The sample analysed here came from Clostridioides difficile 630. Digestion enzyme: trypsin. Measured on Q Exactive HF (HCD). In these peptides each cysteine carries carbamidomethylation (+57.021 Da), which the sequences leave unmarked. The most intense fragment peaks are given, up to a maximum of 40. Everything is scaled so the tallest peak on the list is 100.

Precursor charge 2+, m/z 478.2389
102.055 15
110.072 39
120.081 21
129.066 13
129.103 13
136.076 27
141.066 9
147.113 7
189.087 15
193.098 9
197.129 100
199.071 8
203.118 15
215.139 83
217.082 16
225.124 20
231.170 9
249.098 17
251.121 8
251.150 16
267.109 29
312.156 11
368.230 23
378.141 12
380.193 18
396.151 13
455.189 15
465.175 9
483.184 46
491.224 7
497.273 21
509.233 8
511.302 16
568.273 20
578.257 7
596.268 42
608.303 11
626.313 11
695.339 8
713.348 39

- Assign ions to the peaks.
  a2 215.139
int SEEH 483.184
y6 713.348
H immonium 110.072
y3 368.230
y4 497.273
b2-H2O 225.124
int EHL 380.193
a1 102.055
int EEH 396.151
int EEH-H2O 378.141
y5 626.313
y5-H2O 608.303
b3-H2O 312.156
y2 231.170
int EEHL 509.233
y6-H2O 695.339

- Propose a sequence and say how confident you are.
  * ELSEEHLV | 0.99

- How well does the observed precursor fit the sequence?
  The calculated value is m/z 478.2402, and the resulting error is -2.7 ppm.

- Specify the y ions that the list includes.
  y2, y3, y4, y5 and y6.

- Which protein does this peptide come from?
  Sodium:alanine symporter (CD630_16960, Q186Q3), residues 476 to 483.

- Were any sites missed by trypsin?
  It has none.